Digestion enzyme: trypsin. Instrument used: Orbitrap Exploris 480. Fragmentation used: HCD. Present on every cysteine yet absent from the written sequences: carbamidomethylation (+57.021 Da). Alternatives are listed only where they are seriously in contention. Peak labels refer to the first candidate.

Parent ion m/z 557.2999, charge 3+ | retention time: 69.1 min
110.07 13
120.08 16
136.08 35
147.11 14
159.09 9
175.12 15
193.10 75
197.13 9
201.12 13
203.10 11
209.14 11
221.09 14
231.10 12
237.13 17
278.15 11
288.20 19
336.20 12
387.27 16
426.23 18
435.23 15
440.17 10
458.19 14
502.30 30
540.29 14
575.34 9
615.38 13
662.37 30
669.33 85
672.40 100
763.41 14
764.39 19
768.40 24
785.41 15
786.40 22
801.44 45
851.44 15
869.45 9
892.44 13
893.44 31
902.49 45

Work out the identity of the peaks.
ion	m/z
y1 +R	175.12
y2 +L	288.20
y3 +V	387.27
y4 +D	502.30
y5 +L	615.38
y6 +G	672.40
y7 +E	801.44
y8 +T	902.49
b2 +HV	237.13
b3 +V	336.20
b5 +FG	540.29
b6 +E	669.33
b7 +V	768.40
b8 +T	869.45
b8^2+	435.23
b8-H2O	851.44
b8-H2O^2+	426.23
a2	209.14
internal VT	201.12
internal TE-CO	203.10
internal TE	231.10
imm. H	110.07
imm. F	120.08

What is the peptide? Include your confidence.
HVVFGEVTEGLDVLR (prob. 99%)

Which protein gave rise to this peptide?
Peptidyl-prolyl cis-trans isomerase E (PPIE, Q9UNP9), residues 262 to 276.